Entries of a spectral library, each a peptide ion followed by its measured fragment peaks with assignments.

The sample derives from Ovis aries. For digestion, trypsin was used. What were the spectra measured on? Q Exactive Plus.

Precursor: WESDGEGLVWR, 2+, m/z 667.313
101.071 [0.07]
102.055 [0.07] (imm. E)
110.071 [0.16]
120.081 [0.36]
129.102 [0.11]
130.065 [0.32]
130.086 [0.05]
132.081 [0.12]
136.076 [0.76]
147.113 [0.08]
159.092 [0.60] (imm. W)
170.060 [0.30]
171.149 [0.18]
173.056 [0.14]
175.119 [0.34] (y1)
183.149 [0.05]
184.073 [0.09]
185.056 [0.05]
187.087 [0.05]
187.144 [0.17]
193.097 [0.07]
199.144 [0.13]
199.180 [0.05]
201.123 [0.05]
211.144 [0.05]
215.139 [0.21]
216.102 [0.35]
225.101 [0.13]
230.077 [0.21]
243.112 [0.05]
253.097 [0.06]
257.138 [0.05]
271.107 [0.10]
283.144 [0.08]
285.135 [0.10]
288.135 [0.10] (a2)
299.102 [0.15]
316.129 [0.13] (b2)
344.171 [0.07] (y2-17)
361.198 [0.11] (y2)
365.145 [0.12]
368.123 [0.07]
421.182 [0.05]
460.267 [0.09] (y3)
478.213 [0.07]
497.271 [0.06]
514.298 [1.00]
520.280 [0.06]
591.298 [0.05]
629.325 [0.10]
630.375 [0.28] (y5)
689.346 [0.12]
759.416 [0.05] (y6)
792.387 [0.22]
816.436 [0.39] (y7)
889.462 [0.06]
890.465 [0.08]
906.419 [0.05]
931.461 [0.12] (y8)
939.456 [0.23]
1018.494 [0.56] (y9)
1129.524 [0.07] (y10-18)
1134.534 [0.05]
1147.536 [0.17] (y10)
Confidence: very strong

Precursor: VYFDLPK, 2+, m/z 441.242
69.070 [0.03]
70.066 [0.44] (imm. P)
72.081 [1.00] (imm. V)
74.061 [0.03]
84.045 [0.07]
84.077 [0.02]
84.081 [0.17] (imm. K-17)
86.097 [0.88] (imm. L/I)
87.056 [0.02]
88.039 [0.02] (imm. D)
101.071 [0.02]
101.107 [0.03] (imm. K)
102.055 [0.04]
104.053 [0.01]
110.071 [0.17]
115.086 [0.02]
116.070 [0.02]
120.081 [0.22] (imm. F)
129.102 [0.17] (y1-18)
130.065 [0.03]
130.087 [0.06] (y1-17)
136.076 [0.66] (imm. Y)
143.118 [0.04]
147.113 [0.14] (y1)
155.081 [0.02]
156.076 [0.02]
157.133 [0.06]
158.092 [0.01]
159.091 [0.07]
169.096 [0.01]
170.059 [0.02]
173.128 [0.04]
175.119 [0.07]
183.112 [0.02]
183.149 [0.02]
185.129 [0.02]
185.165 [0.03]
187.143 [0.02]
199.180 [0.04]
201.123 [0.03]
209.104 [0.01]
215.139 [0.02]
226.154 [0.08] (y2-18)
229.154 [0.02]
235.144 [0.20] (a2)
244.165 [0.48] (y2)
251.150 [0.02]
260.198 [0.02]
263.103 [0.05] (internal-FD)
263.138 [0.02] (b2)
266.124 [0.01]
272.170 [0.01]
283.143 [0.03]
288.203 [0.02]
301.129 [0.05]
357.249 [0.05] (y3)
372.166 [0.03]
403.232 [0.02]
426.165 [0.08] (internal-YFD)
459.266 [0.01]
472.274 [0.04] (y4)
556.323 [0.05]
565.037 [0.02]
619.345 [0.06] (y5)
Confidence: very strong

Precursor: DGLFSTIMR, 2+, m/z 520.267
72.509 [0.02]
74.061 [0.02] (imm. T)
84.045 [0.03]
84.081 [0.09]
86.097 [1.00] (imm. L/I)
87.056 [0.02]
88.040 [0.02] (a1)
101.071 [0.02]
102.055 [0.02]
104.053 [0.03] (imm. M)
110.071 [0.15]
116.070 [0.02]
120.081 [0.38] (imm. F)
129.102 [0.09]
130.065 [0.04]
130.086 [0.06]
133.043 [0.04]
136.075 [0.10]
143.118 [0.02]
145.061 [0.02] (a2)
147.113 [0.07]
158.092 [0.04] (y1-17)
159.092 [0.04]
167.055 [0.02]
169.133 [0.01]
173.055 [0.04] (b2)
173.129 [0.04]
175.119 [0.12] (y1)
187.144 [0.01] (internal-TI-28)
199.180 [0.03]
201.124 [0.02]
207.112 [0.04] (internal-FS-28)
215.139 [0.03] (internal-TI)
219.135 [0.02]
225.098 [0.02]
227.177 [0.01]
233.164 [0.03]
235.108 [0.02] (internal-FS)
240.133 [0.02]
243.133 [0.02]
245.131 [0.01] (internal-IM)
249.122 [0.02]
249.159 [0.02]
258.144 [0.06] (a3)
260.195 [0.02]
277.119 [0.02]
286.139 [0.09] (b3)
289.133 [0.06] (y2-17)
299.062 [0.05]
301.129 [0.01]
306.159 [0.02] (y2)
318.145 [0.02]
344.975 [0.01]
402.214 [0.02] (y3-17)
419.242 [0.02] (y3)
446.300 [0.03]
607.322 [0.27] (y5)
611.353 [0.03]
710.351 [0.02]
718.376 [0.02]
736.372 [0.02]
754.390 [0.29] (y6)
763.436 [0.01]
815.457 [0.03]
Confidence: very strong

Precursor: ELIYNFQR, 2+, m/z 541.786
84.045 [0.10] (imm. E-18)
84.081 [0.14]
86.097 [1.00] (imm. L/I)
101.071 [0.05] (imm. Q)
102.055 [0.07] (a1)
104.053 [0.04]
110.071 [0.22]
120.081 [0.33] (imm. F)
129.102 [0.18]
130.086 [0.06]
133.043 [0.03]
136.076 [0.26] (imm. Y)
141.102 [0.03]
143.118 [0.03]
147.113 [0.12]
157.133 [0.02]
159.091 [0.05]
173.128 [0.03]
175.119 [0.16] (y1)
185.092 [0.03]
185.165 [0.16]
187.108 [0.04]
187.144 [0.06]
195.088 [0.03]
197.128 [0.07]
199.180 [0.09] (internal-LI-28)
201.123 [0.12]
204.135 [0.03]
207.112 [0.07]
210.025 [0.03]
211.144 [0.03]
213.086 [0.04]
213.159 [0.13]
215.139 [0.25] (a2)
219.149 [0.05]
225.122 [0.03] (b2-18)
226.118 [0.03]
227.175 [0.02] (internal-LI)
242.149 [0.03]
243.133 [0.09] (b2)
244.165 [0.05]
249.159 [0.04]
258.145 [0.04]
294.181 [0.03]
326.243 [0.03]
345.139 [0.03]
364.164 [0.05]
450.247 [0.05] (y3)
476.262 [0.05]
477.259 [0.03] (y7^2+)
486.304 [0.03]
500.268 [0.06]
547.261 [0.03] (y4-17)
556.344 [0.03]
564.288 [0.14] (y4)
647.333 [0.09]
672.383 [0.04]
710.326 [0.03] (y5-17)
727.352 [0.24] (y5)
755.339 [0.03]
760.418 [0.04]
785.482 [0.03]
840.435 [0.11] (y6)
873.502 [0.06]
Confidence: very strong

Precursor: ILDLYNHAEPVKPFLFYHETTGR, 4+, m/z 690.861
197.128 [0.10]
199.180 [0.63] (a2)
201.123 [0.23]
203.121 [0.35]
217.134 [0.35]
227.175 [0.16] (b2)
229.118 [0.12]
231.116 [0.30]
245.129 [0.34]
250.119 [0.21]
252.109 [0.10]
253.075 [0.10]
263.138 [0.60]
278.114 [0.10]
281.070 [1.00]
325.223 [0.10] (internal-PVK)
342.203 [0.23] (b3)
350.673 [0.11] (y6^2+)
358.212 [0.21] (internal-PFL)
410.205 [0.15]
428.139 [0.59]
434.237 [0.25] (y4)
452.189 [0.09] (internal-NHAE)
470.261 [0.09]
537.202 [0.16]
548.358 [0.11]
562.279 [0.11] (y9^2+)
563.277 [0.42] (y5)
615.276 [0.11]
643.280 [0.11]
664.331 [0.12]
684.340 [0.29] (y11^2+)
686.324 [0.17]
700.336 [0.55] (y6)
714.323 [0.13]
728.345 [0.12]
737.325 [0.13]
743.345 [0.16]
748.384 [0.11] (y12^2+)
748.891 [0.12] (y12^2+ M+1)
770.378 [0.16]
794.345 [0.58]
813.892 [0.21]
827.407 [0.10]
843.358 [0.29]
846.448 [0.10] (y14^2+)
863.402 [0.59] (y7)
863.927 [0.11]
907.425 [0.22]
919.966 [0.13]
956.451 [0.18]
988.483 [0.09]
998.440 [0.13]
1010.469 [0.52] (y8)
1015.526 [0.09]
1039.486 [0.15]
1054.503 [0.14]
1101.565 [0.09]
1123.552 [0.34] (y9)
1152.573 [0.09]
1190.607 [0.79]
1270.626 [0.15] (y10)
1367.676 [0.98] (y11)
1692.899 [0.10]
Confidence: very strong

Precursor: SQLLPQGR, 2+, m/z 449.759
70.029 [0.03]
70.066 [0.27] (imm. P)
72.081 [0.09]
74.061 [0.02]
84.045 [0.09] (imm. Q-17)
84.081 [0.12]
86.097 [0.45] (imm. L/I)
101.071 [0.04] (imm. Q)
102.055 [0.05]
105.066 [0.52]
110.072 [0.12]
112.087 [0.03] (imm. R-17)
115.087 [0.03]
120.081 [0.27]
129.066 [0.02]
129.102 [0.14]
130.086 [0.05]
136.076 [0.07]
141.066 [0.02]
147.113 [0.08]
157.133 [0.02]
158.092 [0.02] (y1-17)
159.076 [0.02]
164.034 [0.04]
173.128 [0.03]
175.119 [0.12] (y1)
181.061 [0.19]
186.091 [0.03]
187.071 [0.03]
188.103 [0.04] (a2)
198.087 [0.03] (b2-18)
198.123 [0.03] (internal-PQ-28)
199.071 [0.09] (b2-17)
199.180 [0.04]
201.123 [0.03]
216.098 [1.00] (b2)
216.133 [0.03]
226.118 [0.12] (internal-PQ)
229.130 [0.04] (y4^2+)
231.113 [0.20]
232.140 [0.04] (y2)
234.145 [0.16]
249.123 [0.07]
256.092 [0.02]
259.108 [0.03]
274.103 [0.04]
283.139 [0.02] (internal-PQG)
284.161 [0.06]
300.167 [0.02]
312.155 [0.06] (b3-17)
329.181 [0.22] (b3)
343.171 [0.02] (y3-17)
347.228 [0.02]
360.199 [0.02] (y3)
397.217 [0.04]
423.197 [0.02]
434.261 [0.05]
439.241 [0.03] (y4-18)
440.224 [0.11] (y4-17)
457.251 [0.70] (y4)
549.287 [0.04]
570.335 [0.20] (y5)
620.324 [0.05]
683.419 [0.26] (y6)
Confidence: very strong